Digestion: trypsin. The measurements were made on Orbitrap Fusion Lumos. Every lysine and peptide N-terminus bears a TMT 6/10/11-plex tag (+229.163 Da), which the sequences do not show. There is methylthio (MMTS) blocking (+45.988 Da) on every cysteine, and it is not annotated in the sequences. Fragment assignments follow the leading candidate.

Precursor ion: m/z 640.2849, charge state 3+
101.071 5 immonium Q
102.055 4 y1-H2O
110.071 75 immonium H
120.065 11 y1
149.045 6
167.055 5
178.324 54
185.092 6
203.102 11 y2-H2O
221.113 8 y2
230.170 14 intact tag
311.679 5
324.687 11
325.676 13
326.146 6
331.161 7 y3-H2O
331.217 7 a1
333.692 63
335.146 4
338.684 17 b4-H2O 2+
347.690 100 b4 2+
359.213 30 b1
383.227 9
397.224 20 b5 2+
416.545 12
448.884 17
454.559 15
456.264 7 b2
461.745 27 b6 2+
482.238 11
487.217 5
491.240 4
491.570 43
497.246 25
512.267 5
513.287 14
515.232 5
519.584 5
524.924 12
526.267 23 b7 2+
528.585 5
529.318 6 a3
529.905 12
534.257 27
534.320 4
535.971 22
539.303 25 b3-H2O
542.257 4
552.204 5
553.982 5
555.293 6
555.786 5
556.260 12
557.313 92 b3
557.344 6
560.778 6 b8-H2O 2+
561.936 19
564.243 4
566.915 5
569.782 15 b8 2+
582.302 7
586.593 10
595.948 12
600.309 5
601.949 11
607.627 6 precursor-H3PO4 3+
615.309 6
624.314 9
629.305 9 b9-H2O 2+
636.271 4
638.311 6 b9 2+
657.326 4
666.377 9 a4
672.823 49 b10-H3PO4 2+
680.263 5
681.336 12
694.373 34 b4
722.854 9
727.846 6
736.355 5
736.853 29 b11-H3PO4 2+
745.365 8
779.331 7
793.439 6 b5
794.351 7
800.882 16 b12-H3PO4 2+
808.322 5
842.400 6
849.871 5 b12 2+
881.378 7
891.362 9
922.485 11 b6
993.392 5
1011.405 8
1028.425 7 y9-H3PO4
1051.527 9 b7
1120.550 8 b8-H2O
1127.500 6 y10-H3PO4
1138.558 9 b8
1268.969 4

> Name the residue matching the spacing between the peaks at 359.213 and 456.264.
That is a gap of 97.051, so it matches proline (P) (residue mass 97.053).

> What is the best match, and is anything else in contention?
EPTHVEESHS(ph)QQTT
Est. probability: 95%

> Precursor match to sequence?
Computed m/z 640.2842, giving +1.0 ppm error.